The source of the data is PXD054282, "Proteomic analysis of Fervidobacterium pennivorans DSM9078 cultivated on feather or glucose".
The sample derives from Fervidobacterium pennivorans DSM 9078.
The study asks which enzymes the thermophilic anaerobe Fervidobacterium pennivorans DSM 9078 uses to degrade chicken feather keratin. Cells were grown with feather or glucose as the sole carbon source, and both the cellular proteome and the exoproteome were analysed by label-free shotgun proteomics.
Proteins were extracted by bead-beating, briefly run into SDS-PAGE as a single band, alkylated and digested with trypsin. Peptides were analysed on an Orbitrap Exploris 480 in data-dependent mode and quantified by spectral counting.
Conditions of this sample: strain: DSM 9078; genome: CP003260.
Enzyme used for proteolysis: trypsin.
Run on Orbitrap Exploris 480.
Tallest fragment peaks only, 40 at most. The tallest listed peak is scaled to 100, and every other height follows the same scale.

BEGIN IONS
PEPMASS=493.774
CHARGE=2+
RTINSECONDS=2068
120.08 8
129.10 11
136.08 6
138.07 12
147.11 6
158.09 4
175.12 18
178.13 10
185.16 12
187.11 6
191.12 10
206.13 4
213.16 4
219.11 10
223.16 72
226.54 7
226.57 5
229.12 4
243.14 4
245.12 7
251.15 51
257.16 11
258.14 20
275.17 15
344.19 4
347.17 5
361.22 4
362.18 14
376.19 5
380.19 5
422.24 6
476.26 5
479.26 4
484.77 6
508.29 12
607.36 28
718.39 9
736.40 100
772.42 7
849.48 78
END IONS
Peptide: HLEVFVSR 0.99
Modifications: none
Formula: C45H71N13O12
Calculated mass: 985.5345 Da
Explained intensity: 73%
Bond coverage: 6 of 7
Stretches of unproven order: V6-S7
Assigned peaks:
| m/z | ion |
|---|---|
| 736.40 | y6 |
| 849.48 | y7 |
| 223.16 | a2 |
| 251.15 | b2 |
| 607.36 | y5 |
| 175.12 | y1 |
| 362.18 | b3-H2O |
| 508.29 | y4 |
| 718.39 | y6-H2O |
| 120.08 | immonium F |
| 245.12 | y2-NH3 |
| 484.77 | prec-H2O^2 |
| 187.11 | int VS |
| 380.19 | b3 |
| 376.19 | int EVF |
| 243.14 | int LE |
| 229.12 | int EV |
| 479.26 | b4 |
| 361.22 | y3 |
| 344.19 | y3-NH3 |
| 158.09 | y1-NH3 |